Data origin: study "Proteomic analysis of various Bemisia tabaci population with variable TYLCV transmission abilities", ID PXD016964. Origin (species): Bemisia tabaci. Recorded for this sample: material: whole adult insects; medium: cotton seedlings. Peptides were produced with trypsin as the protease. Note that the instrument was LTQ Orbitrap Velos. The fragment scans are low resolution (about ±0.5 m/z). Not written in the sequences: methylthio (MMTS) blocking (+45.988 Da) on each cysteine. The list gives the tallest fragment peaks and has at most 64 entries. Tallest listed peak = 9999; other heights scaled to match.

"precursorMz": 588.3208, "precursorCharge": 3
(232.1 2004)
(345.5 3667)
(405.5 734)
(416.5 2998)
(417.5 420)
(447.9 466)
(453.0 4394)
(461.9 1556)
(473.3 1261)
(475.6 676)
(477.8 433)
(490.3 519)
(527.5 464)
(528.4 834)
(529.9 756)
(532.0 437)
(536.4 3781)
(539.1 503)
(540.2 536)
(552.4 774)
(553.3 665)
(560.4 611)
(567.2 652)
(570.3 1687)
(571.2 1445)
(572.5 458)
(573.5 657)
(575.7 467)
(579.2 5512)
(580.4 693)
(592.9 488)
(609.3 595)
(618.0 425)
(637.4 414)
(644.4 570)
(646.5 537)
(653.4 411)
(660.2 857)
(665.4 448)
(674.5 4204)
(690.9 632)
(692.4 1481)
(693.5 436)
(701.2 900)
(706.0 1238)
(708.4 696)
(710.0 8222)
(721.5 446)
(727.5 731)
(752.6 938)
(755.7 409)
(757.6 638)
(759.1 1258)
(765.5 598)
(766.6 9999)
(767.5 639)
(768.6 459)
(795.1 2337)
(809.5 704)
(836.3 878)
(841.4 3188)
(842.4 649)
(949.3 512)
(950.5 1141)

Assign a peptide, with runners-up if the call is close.
* RNIPQVTLCLYALGR (prob. 99%)

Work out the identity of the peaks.
b13^2 766.6, b12^2 710.0, y5 579.2, b8-H2O^2 453.0, b11^2 674.5, b9^2 536.4, y7 841.4, b14^2 or y14-H2O^2 795.1, y2 232.1, b8^2 461.9, y6 692.4, y9^2 528.4, b7 809.5, b6 708.4, y5 13C 580.4, y7 13C 842.4, b5 609.3, b10^2 592.9, y6 13C 693.5, y8^2 477.8

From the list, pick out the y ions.
y2, y5, y6, y7, y8 and y9.